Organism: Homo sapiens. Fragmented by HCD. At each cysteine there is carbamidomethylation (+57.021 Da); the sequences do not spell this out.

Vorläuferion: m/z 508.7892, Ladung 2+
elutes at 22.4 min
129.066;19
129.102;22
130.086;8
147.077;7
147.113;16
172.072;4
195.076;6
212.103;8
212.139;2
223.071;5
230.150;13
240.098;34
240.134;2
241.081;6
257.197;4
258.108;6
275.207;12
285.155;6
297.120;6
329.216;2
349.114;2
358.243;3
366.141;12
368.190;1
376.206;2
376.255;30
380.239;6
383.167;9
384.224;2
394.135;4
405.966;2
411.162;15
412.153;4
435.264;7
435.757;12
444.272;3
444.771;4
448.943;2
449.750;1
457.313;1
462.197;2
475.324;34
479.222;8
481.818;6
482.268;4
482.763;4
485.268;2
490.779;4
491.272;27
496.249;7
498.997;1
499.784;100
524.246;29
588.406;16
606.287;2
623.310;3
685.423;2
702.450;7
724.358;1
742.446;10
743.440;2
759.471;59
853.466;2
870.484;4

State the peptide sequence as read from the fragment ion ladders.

The precursor is at m/z 508.7892, its charge is 2+, and its neutral mass is 1015.564 Da.

y series, read from the C-terminus, beginning at water plus a proton (19.018):
y1 147.113: +128.095 = K
y2 275.207: +128.094 = K
y3 376.255: +101.048 = T
y4 475.324: +99.069 = V
y5 588.406: +113.082 = L/I
y6 702.450: +114.044 = N
y7 759.471: +57.021 = G
From the last y ion to the whole peptide (MH+): 257.10 = a mass that would fit A + W, or C(+57.02) + P, or E + Q

Result: <gap 257.10>GNLVTKK, incomplete where a mass is shown. L is written for L/I.

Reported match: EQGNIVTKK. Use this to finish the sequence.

257.10 Da is EQ, whose residues add up to 257.101.
Peptide mass: 1015.566 Da (calculated).

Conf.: 99%
Labelled peaks: 129.102 is y1-H2O+, 130.086 is y1-NH3+, 147.113 is y1+, 172.072 is internal GN, 212.139 is internal TK-H2O, 230.150 is internal TK, 240.098 is b2-H2O+, 241.081 is b2-NH3+, 257.197 is y2-H2O+, 258.108 is b2+, 275.207 is y2+, 285.155 is internal GNI, 297.120 is b3-H2O+, 329.216 is internal VTK, 358.243 is y3-H2O+, 376.255 is y3+, 380.239 is y7++, 384.224 is internal GNIV, 411.162 is b4-H2O+, 435.264 is y8-H2O++, 435.757 is y8-NH3++, 444.272 is y8++, 457.313 is y4-H2O+, 475.324 is y4+, 499.784 is prec-H2O++, 524.246 is b5-H2O+, 588.406 is y5+, 623.310 is b6-H2O+, 685.423 is y6-NH3+, 702.450 is y6+, 724.358 is b7-H2O+, 742.446 is y7-NH3+, 759.471 is y7+